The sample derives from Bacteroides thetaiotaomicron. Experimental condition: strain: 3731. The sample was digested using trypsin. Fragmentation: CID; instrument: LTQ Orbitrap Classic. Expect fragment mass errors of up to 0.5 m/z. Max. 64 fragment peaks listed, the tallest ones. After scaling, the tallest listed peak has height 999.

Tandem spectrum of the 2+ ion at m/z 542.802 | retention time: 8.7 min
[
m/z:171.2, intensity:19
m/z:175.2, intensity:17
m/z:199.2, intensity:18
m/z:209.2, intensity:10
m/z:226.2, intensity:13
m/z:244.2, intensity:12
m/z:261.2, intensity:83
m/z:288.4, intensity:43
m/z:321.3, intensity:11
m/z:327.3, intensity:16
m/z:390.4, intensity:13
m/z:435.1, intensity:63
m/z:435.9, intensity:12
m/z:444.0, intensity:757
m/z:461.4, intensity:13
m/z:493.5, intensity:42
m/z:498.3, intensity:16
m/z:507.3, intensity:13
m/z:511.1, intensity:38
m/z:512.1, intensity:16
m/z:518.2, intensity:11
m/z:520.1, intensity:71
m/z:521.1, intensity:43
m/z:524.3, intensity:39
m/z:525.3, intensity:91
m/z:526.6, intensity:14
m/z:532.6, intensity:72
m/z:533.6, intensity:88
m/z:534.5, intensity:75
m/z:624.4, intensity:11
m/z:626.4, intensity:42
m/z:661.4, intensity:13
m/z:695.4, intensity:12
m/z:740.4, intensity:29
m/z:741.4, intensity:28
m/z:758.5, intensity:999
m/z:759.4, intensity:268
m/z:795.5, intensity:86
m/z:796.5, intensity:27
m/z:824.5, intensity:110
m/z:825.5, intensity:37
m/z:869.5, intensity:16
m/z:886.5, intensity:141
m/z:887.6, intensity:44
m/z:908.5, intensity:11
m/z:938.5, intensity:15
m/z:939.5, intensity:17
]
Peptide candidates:
#1 VVKPEAAENK (prob. 0.99)
Mods: none
Formula: C47H81N13O16
Monoisotopic mass: 1083.5924 Da
Bonds covered: 5 of 9
Explained peaks: 758.5 (y7); 444.0 (y8 2+); 759.4 (y7 M+1); 886.5 (y8); 824.5 (b8); 533.6 (precursor-H2O 2+); 261.2 (y2); 887.6 (y8 M+1); 493.5 (y9 2+); 825.5 (b8 M+1); 740.4 (y7-H2O); 624.4 (b6)